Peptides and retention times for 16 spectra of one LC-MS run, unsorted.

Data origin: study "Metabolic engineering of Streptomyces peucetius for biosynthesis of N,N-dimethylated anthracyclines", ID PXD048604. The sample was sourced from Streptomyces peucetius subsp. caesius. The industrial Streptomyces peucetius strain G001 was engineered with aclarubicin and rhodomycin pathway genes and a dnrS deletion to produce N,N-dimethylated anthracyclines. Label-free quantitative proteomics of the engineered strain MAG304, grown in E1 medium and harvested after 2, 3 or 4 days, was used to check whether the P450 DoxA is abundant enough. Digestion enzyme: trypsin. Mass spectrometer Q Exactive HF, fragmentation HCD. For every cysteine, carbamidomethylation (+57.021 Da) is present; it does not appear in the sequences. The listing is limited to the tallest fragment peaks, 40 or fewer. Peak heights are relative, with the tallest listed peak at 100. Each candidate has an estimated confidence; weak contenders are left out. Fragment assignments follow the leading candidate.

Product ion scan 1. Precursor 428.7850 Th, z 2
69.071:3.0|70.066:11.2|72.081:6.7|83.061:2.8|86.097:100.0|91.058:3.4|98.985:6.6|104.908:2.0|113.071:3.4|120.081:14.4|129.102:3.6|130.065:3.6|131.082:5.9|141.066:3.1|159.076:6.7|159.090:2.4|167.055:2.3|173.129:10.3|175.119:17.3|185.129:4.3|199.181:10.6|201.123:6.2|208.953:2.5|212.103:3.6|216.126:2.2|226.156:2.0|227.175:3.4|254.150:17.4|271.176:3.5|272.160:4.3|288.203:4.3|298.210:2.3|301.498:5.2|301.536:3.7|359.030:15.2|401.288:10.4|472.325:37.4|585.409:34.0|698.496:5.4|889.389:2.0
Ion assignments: 175.119 -> y1, 288.203 -> y2, 401.288 -> y3, 472.325 -> y4, 585.409 -> y5, 698.496 -> y6, 159.076 -> b2, 272.160 -> b3, 271.176 -> y2-NH3, 141.066 -> b2-H2O, 254.150 -> b3-H2O, 131.082 -> a2, 173.129 -> internal-SI-CO, 185.129 -> internal-LA, 199.181 -> internal-IL-CO, 201.123 -> internal-SI, 227.175 -> internal-IL, 86.097 -> L/I immonium
Top candidate: ASILALLR, 0.99
Eluted at 58.9 min

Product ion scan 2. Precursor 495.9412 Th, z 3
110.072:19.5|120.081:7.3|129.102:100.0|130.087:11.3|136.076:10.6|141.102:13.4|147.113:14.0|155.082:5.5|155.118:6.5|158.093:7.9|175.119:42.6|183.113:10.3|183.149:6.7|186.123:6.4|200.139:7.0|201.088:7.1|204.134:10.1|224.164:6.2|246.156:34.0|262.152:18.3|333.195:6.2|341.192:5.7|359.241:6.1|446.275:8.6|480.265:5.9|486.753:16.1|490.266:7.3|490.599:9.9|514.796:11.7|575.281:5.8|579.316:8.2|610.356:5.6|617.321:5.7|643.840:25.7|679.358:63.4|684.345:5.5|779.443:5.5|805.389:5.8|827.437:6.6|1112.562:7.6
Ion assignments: 175.119 -> y1, 246.156 -> y2, 575.281 -> y5, 514.796 -> y9++, 579.316 -> y10++, 643.840 -> y11++, 679.358 -> y12++, 200.139 -> b2, 158.093 -> y1-NH3, 827.437 -> y7-NH3, 183.113 -> b2-NH3, 490.266 -> prec-NH3+++, 201.088 -> internal-AE, 490.599 -> prec-NH3+++ isotope
Top candidate: KAEEALLRAEEAR, 0.99
Eluted at 27.3 min

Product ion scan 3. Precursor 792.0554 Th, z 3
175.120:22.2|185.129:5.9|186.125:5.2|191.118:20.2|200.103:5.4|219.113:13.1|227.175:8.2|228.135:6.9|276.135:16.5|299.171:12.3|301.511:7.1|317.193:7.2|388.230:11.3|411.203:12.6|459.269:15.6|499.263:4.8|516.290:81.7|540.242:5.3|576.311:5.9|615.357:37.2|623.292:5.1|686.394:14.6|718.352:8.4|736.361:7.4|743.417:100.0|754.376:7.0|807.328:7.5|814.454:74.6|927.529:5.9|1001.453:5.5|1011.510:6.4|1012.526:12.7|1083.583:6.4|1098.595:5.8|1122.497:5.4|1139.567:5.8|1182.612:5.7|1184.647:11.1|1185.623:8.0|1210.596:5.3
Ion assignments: 175.120 -> y1, 317.193 -> y3, 388.230 -> y4, 459.269 -> y5, 516.290 -> y6, 615.357 -> y7, 686.394 -> y8, 743.417 -> y9, 814.454 -> y10, 927.529 -> y11, 1098.595 -> y13, 219.113 -> b2, 276.135 -> b3, 540.242 -> b5, 754.376 -> b7, 499.263 -> y6-NH3, 736.361 -> b7-H2O, 191.118 -> a2, 185.129 -> internal-LA, 200.103 -> internal-AGA, 228.135 -> internal-NL, 299.171 -> internal-NLA
Top candidate: AFGYTTLSCSSTGNLAGAVGAAAAR, 0.99
Eluted at 51.2 min

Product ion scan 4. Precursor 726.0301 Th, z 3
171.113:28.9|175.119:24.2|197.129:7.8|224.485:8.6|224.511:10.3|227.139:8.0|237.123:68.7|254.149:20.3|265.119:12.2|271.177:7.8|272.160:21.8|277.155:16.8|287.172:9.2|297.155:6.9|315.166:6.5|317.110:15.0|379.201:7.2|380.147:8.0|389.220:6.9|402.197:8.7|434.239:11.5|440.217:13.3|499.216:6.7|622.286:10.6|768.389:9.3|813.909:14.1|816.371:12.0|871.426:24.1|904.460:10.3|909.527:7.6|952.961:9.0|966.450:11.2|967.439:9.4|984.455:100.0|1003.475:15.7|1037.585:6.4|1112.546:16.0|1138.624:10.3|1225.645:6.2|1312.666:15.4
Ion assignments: 379.201 -> y3, 622.286 -> y5, 816.371 -> y7, 984.455 -> y9, 1112.546 -> y10, 1225.645 -> y11, 1312.666 -> y12, 813.909 -> y16++, 871.426 -> y17++, 952.961 -> y18++, 1003.475 -> y19++, 171.113 -> b2, 272.160 -> b3, 966.450 -> y9-H2O, 967.439 -> y9-NH3, 254.149 -> b3-H2O, 237.123 -> internal-TY-CO, 265.119 -> internal-TY, 315.166 -> internal-SGGI, 317.110 -> internal-DSGG, 380.147 -> internal-TYD
Top candidate: GITYDSGGISLKPAGHNETMK, 0.99
Eluted at 34.8 min

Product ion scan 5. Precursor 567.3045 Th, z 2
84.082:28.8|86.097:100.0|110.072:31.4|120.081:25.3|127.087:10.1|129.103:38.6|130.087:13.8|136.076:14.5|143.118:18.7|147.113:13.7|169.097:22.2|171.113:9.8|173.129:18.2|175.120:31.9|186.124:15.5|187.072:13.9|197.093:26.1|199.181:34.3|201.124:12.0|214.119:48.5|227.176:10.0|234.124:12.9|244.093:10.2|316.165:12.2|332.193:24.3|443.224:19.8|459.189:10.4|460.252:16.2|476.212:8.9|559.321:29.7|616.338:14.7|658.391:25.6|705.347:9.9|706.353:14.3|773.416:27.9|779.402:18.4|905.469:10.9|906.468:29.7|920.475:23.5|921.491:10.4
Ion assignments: 147.113 -> y1, 332.193 -> y3, 460.252 -> y4, 559.321 -> y5, 658.391 -> y6, 773.416 -> y7, 214.119 -> b2, 476.212 -> b4, 129.103 -> y1-H2O, 130.087 -> y1-NH3, 443.224 -> y4-NH3, 197.093 -> b2-NH3, 459.189 -> b4-NH3, 186.124 -> a2, 84.082 -> K-NH3 immonium, 120.081 -> F immonium
Top candidate: VNFDVVQGQK, 0.99
Eluted at 34.9 min

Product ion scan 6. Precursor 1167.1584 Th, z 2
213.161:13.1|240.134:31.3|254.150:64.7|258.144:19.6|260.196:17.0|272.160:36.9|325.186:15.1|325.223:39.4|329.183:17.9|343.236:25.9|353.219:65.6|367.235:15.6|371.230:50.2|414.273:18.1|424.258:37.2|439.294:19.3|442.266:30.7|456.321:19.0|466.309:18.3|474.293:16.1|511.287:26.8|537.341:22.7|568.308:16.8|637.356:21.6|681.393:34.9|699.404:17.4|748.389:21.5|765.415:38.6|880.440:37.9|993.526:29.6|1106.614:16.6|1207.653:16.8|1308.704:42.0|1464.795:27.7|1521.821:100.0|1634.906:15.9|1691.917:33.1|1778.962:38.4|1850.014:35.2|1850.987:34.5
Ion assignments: 260.196 -> y2, 474.293 -> y4, 637.356 -> y5, 765.415 -> y6, 880.440 -> y7, 993.526 -> y8, 1106.614 -> y9, 1207.653 -> y10, 1308.704 -> y11, 1464.795 -> y13, 1521.821 -> y14, 1634.906 -> y15, 1691.917 -> y16, 1778.962 -> y17, 1850.014 -> y18, 272.160 -> b3, 371.230 -> b4, 699.404 -> b8, 748.389 -> y6-NH3, 254.150 -> b3-H2O, 353.219 -> b4-H2O, 466.309 -> b5-H2O, 537.341 -> b6-H2O, 681.393 -> b8-H2O, 343.236 -> a4, 213.161 -> internal-VI, 240.134 -> internal-GTV-H2O, 258.144 -> internal-GTV, 329.183 -> internal-IASG
Top candidate: LGTVIASGIGGVTTLLDQYDVLK, 0.99
Eluted at 67.2 min

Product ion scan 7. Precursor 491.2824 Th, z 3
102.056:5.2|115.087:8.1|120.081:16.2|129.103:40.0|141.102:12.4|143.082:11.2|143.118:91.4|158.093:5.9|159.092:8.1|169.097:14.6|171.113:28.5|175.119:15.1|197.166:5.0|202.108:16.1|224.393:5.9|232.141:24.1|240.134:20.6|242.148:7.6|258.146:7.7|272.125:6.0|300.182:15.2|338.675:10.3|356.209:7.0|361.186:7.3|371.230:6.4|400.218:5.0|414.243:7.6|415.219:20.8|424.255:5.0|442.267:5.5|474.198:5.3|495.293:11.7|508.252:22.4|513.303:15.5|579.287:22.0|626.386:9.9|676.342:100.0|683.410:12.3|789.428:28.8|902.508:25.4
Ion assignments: 175.119 -> y1, 232.141 -> y2, 361.186 -> y3, 508.252 -> y4, 579.287 -> y5, 676.342 -> y6, 338.675 -> y6++, 789.428 -> y7, 902.508 -> y8, 171.113 -> b2, 242.148 -> b3, 683.410 -> b7, 158.093 -> y1-NH3, 143.118 -> a2, 115.087 -> internal-AA-CO, 141.102 -> internal-PA-CO, 143.082 -> internal-AA, 169.097 -> internal-PA, 240.134 -> internal-EK-H2O, 258.146 -> internal-EK, 272.125 -> internal-AAE, 371.230 -> internal-EKL, 400.218 -> internal-AAEK, 442.267 -> internal-AEKL, 102.056 -> E immonium, 120.081 -> F immonium
Top candidate: AVAAEKLLPAFEGR, 0.99
Eluted at 46.7 min

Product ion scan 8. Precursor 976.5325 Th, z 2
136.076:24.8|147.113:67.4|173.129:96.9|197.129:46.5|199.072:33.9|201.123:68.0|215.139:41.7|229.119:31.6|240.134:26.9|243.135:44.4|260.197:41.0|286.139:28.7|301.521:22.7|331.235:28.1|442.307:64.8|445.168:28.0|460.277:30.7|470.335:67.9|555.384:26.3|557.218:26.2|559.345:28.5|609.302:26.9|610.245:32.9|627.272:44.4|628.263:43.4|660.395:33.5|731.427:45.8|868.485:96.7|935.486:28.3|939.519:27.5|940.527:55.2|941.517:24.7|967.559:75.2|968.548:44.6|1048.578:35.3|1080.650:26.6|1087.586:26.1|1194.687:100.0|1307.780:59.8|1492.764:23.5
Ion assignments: 147.113 -> y1, 260.197 -> y2, 331.235 -> y3, 460.277 -> y4, 559.345 -> y5, 660.395 -> y6, 731.427 -> y7, 868.485 -> y8, 967.559 -> y9, 1080.650 -> y10, 1194.687 -> y11, 1307.780 -> y12, 201.123 -> b2, 1492.764 -> b15, 240.134 -> b3-H2O, 557.218 -> b6-NH3, 627.272 -> b7-H2O, 628.263 -> b7-NH3, 173.129 -> a2, 229.119 -> internal-VE
Top candidate: SLGSDNAINIVHATVEALK, 0.99
Eluted at 62.0 min

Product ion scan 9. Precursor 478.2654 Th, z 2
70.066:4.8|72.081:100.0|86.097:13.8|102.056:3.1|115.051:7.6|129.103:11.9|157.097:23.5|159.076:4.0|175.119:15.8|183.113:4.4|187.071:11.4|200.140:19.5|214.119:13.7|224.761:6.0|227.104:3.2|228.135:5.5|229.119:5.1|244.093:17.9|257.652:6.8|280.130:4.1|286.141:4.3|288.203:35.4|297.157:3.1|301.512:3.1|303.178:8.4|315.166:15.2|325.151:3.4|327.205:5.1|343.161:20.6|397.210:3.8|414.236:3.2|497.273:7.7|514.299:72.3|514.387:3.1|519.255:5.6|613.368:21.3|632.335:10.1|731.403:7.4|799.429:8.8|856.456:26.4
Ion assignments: 175.119 -> y1, 288.203 -> y2, 514.299 -> y4, 257.652 -> y4++, 613.368 -> y5, 799.429 -> y7, 856.456 -> y8, 157.097 -> b2, 214.119 -> b3, 343.161 -> b4, 497.273 -> y4-NH3, 325.151 -> b4-H2O, 129.103 -> a2, 315.166 -> a4, 115.051 -> internal-GG, 159.076 -> internal-GE-CO, 187.071 -> internal-GE, 227.104 -> internal-PE, 229.119 -> internal-EV, 244.093 -> internal-GGE, 286.141 -> internal-GEV, 70.066 -> P immonium, 72.081 -> V immonium, 86.097 -> L/I immonium, 102.056 -> E immonium
Top candidate: VGGEVPELR, 0.99
Eluted at 31.7 min

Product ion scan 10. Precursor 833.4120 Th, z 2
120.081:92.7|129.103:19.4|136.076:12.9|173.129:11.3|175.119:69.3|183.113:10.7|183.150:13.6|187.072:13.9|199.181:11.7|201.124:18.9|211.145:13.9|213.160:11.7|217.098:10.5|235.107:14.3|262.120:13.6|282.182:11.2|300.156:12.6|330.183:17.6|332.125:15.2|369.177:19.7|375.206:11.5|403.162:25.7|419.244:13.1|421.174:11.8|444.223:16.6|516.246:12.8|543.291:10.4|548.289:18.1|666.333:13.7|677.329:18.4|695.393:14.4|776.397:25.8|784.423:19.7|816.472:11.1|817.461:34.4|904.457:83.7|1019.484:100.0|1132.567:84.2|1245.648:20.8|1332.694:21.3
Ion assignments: 175.119 -> y1, 419.244 -> y3, 548.289 -> y4, 677.329 -> y5, 776.397 -> y6, 904.457 -> y8, 1019.484 -> y9, 1132.567 -> y10, 1245.648 -> y11, 1332.694 -> y12, 187.072 -> b2, 421.174 -> b4, 444.223 -> y8-NH3++, 403.162 -> b4-H2O, 516.246 -> b5-H2O, 173.129 -> internal-SL-CO, 183.113 -> internal-SL-H2O, 201.124 -> internal-SL, 217.098 -> internal-FS-H2O, 235.107 -> internal-FS, 300.156 -> internal-AVE, 120.081 -> F immonium
Top candidate: ADFSLLDGAVEEMLR, 0.99
Eluted at 67.1 min

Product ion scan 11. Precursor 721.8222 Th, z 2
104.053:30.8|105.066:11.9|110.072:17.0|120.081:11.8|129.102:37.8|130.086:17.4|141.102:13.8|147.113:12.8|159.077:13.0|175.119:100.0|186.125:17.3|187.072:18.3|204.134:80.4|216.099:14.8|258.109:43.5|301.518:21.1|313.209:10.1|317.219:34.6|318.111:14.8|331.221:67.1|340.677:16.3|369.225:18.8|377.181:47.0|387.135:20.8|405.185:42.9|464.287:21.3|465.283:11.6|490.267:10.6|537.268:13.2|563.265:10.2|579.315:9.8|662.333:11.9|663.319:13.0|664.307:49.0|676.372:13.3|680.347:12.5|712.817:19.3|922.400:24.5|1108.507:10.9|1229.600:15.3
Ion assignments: 175.119 -> y1, 331.221 -> y2, 680.347 -> y5, 563.265 -> y10++, 664.307 -> y12++, 187.072 -> b2, 318.111 -> b3, 313.209 -> y2-H2O, 662.333 -> y5-H2O, 663.319 -> y5-NH3, 922.400 -> y8-NH3, 1108.507 -> y10-NH3, 387.135 -> b4-H2O, 159.077 -> a2, 712.817 -> prec-H2O++, 104.053 -> M immonium
Top candidate: DAMSVGSDYADRR, 0.99
Eluted at 27.2 min

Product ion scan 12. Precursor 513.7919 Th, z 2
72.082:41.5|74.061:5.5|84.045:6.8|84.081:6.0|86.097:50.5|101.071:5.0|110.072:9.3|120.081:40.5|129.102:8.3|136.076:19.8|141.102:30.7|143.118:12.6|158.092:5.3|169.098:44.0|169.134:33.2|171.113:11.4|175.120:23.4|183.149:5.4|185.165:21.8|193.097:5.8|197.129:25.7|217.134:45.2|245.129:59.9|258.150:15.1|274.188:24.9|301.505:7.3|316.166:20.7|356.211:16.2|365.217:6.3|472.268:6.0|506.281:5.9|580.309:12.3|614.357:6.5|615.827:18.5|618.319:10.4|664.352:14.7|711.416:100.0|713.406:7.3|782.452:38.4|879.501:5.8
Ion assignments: 175.120 -> y1, 258.150 -> y5++, 614.357 -> y6, 711.416 -> y7, 356.211 -> y7++, 782.452 -> y8, 879.501 -> y9, 245.129 -> b2, 316.166 -> b3, 158.092 -> y1-NH3, 217.134 -> a2, 141.102 -> internal-PA-CO, 169.098 -> internal-PA, 169.134 -> internal-PV-CO, 197.129 -> internal-PV, 365.217 -> internal-PAPV, 72.082 -> V immonium, 120.081 -> F immonium
Top candidate: FPAPVPVGSR, 0.99
Eluted at 37.9 min

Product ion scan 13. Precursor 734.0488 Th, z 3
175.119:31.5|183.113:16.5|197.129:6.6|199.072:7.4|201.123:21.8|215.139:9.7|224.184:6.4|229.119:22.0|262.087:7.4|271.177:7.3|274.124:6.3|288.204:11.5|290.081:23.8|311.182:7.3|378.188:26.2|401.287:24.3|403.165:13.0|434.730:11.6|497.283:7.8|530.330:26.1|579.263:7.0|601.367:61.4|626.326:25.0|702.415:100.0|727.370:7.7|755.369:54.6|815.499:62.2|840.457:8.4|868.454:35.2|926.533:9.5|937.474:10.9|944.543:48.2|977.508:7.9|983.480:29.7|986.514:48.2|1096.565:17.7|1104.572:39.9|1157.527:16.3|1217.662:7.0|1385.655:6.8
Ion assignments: 175.119 -> y1, 288.204 -> y2, 401.287 -> y3, 530.330 -> y4, 601.367 -> y5, 702.415 -> y6, 815.499 -> y7, 944.543 -> y8, 1104.572 -> y9, 1217.662 -> y10, 986.514 -> y17++, 229.119 -> b2, 626.326 -> b6, 983.480 -> b9, 1096.565 -> b10, 271.177 -> y2-NH3, 926.533 -> y8-H2O, 977.508 -> y17-H2O++, 201.123 -> a2, 197.129 -> internal-LT-H2O, 215.139 -> internal-LT, 262.087 -> internal-CE-CO, 274.124 -> internal-LC, 290.081 -> internal-CE, 311.182 -> internal-PGR, 403.165 -> internal-ELC, 497.283 -> internal-PGRSV
Top candidate: IDPGRSVEELCELTAELLR, 0.95
Eluted at 67.2 min

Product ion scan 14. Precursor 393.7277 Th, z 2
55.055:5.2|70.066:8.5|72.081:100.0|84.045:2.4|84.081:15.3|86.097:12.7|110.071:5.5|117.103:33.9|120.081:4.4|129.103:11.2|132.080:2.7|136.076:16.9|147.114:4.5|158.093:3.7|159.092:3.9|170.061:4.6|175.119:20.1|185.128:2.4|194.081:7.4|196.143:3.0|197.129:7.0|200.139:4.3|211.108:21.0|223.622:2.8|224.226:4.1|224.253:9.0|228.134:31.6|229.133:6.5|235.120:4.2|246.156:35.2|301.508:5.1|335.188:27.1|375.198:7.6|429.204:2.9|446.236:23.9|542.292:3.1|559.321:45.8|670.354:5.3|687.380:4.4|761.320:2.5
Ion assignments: 175.119 -> y1, 246.156 -> y2, 375.198 -> y3, 446.236 -> y4, 223.622 -> y4++, 559.321 -> y5, 687.380 -> y6, 228.134 -> b2, 158.093 -> y1-NH3, 229.133 -> y2-NH3, 542.292 -> y5-NH3, 670.354 -> y6-NH3, 335.188 -> y6-H2O++, 211.108 -> b2-NH3, 200.139 -> a2, 185.128 -> internal-LA, 72.081 -> V immonium, 84.045 -> E-H2O immonium, 86.097 -> L/I immonium
Top candidate: VQLAEAR, 0.99
Eluted at 21.9 min

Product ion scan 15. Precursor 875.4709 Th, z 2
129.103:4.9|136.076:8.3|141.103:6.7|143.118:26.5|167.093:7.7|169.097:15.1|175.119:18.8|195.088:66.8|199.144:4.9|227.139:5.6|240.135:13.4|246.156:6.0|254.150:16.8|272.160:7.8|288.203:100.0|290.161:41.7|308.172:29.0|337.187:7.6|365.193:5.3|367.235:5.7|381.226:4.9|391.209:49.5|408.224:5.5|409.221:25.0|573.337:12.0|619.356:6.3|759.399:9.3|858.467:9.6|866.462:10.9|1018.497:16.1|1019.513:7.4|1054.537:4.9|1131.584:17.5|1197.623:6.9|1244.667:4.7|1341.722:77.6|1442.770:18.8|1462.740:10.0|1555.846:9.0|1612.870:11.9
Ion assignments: 175.119 -> y1, 288.203 -> y2, 573.337 -> y5, 759.399 -> y7, 858.467 -> y8, 1018.497 -> y9, 1131.584 -> y10, 1244.667 -> y11, 1341.722 -> y12, 1442.770 -> y13, 1555.846 -> y14, 1612.870 -> y15, 195.088 -> b2, 308.172 -> b3, 409.221 -> b4, 619.356 -> b6, 1462.740 -> b14, 290.161 -> b3-H2O, 391.209 -> b4-H2O, 167.093 -> a2, 381.226 -> a4, 866.462 -> prec-H2O++, 254.150 -> internal-GLT-H2O, 272.160 -> internal-GLT
Top candidate: HGLTPILCVGEGLDIR, 0.99
Eluted at 55.9 min

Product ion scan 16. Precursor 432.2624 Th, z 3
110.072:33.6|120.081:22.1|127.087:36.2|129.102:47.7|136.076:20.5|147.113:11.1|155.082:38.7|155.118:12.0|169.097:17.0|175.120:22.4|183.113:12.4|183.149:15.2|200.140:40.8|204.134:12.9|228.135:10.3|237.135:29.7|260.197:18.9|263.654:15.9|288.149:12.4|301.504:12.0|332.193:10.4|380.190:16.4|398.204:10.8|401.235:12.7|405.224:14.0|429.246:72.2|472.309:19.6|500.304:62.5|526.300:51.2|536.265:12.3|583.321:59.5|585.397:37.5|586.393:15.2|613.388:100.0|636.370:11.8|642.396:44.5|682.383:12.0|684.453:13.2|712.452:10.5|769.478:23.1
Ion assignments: 147.113 -> y1, 204.134 -> y2, 332.193 -> y4, 429.246 -> y5, 526.300 -> y6, 263.654 -> y6++, 583.321 -> y7, 682.383 -> y8, 288.149 -> b2, 401.235 -> b3, 500.304 -> b4, 613.388 -> b5, 712.452 -> b6, 769.478 -> b7, 129.102 -> y1-H2O, 472.309 -> a4, 127.087 -> internal-GP-CO, 155.082 -> internal-GP
Top candidate: MRIVLVGPPGAGK, 0.99
Eluted at 41.4 min